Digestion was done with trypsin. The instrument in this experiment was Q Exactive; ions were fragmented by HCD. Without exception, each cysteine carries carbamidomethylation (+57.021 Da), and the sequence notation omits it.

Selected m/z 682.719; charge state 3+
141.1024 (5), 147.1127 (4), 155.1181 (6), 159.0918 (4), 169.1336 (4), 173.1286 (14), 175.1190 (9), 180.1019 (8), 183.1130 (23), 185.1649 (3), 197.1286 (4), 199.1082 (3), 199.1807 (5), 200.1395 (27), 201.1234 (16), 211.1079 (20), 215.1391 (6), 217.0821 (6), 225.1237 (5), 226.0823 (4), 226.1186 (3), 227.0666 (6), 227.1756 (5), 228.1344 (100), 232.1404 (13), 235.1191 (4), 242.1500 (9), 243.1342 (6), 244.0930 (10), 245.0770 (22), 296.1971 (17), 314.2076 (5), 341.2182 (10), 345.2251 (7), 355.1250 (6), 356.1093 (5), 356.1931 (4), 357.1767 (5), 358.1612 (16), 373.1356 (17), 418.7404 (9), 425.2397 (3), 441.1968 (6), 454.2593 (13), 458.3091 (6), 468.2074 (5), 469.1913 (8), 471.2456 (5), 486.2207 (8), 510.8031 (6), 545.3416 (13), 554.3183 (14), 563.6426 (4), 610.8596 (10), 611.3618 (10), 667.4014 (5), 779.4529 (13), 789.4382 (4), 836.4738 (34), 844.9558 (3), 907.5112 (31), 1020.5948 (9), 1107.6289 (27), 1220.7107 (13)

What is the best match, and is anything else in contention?
INIQDEILSLAGPHSIIGR (firm)

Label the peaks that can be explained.
int LS-CO	173.1286
y_1	175.1190
int LS-H2O	183.1130
int IL-CO	199.1807
a_2	200.1395
int LS	201.1234
b_2-NH3	211.1079
int EI-CO	215.1391
int DE-CO	217.0821
int EI-H2O	225.1237
int AGP	226.1186
int DE-H2O	227.0666
int IL	227.1756
b_2	228.1344
y_2	232.1404
int PH	235.1191
int IQ	242.1500
int EI	243.1342
int QD	244.0930
int DE	245.0770
int ILS-H2O	296.1971
int ILS	314.2076
b_3	341.2182
y_3	345.2251
int QDE-H2O	355.1250
int NIQ	356.1931
int IQD	357.1767
int DEI	358.1612
int QDE	373.1356
y_8 2+	418.7404
y_9 2+	454.2593
y_4	458.3091
int DEIL	471.2456
int IQDE	486.2207
y_10 2+	510.8031
y_5	545.3416
y_11 2+	554.3183
y_12 2+	610.8596
y_12 2+ iso1	611.3618
y_13 2+	667.4014
y_7	779.4529
y_15 2+	789.4382
y_8	836.4738
y_16-NH3 2+	844.9558
y_9	907.5112
y_10	1020.5948
y_11	1107.6289
y_12	1220.7107

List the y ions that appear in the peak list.
y1, y2, y3, y4, y5, y7, y8, y9, y10, y11, y12, y13 and y15.

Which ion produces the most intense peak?
Ion b_2 is the peak at m/z 228.1344: the first 2 residues (IN), charge 1+.

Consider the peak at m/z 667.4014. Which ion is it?
m/z: 667.4014 | Ion: y_13 2+ | Description: the last 13 residues (ILSLAGPHSIIGR), charge 2+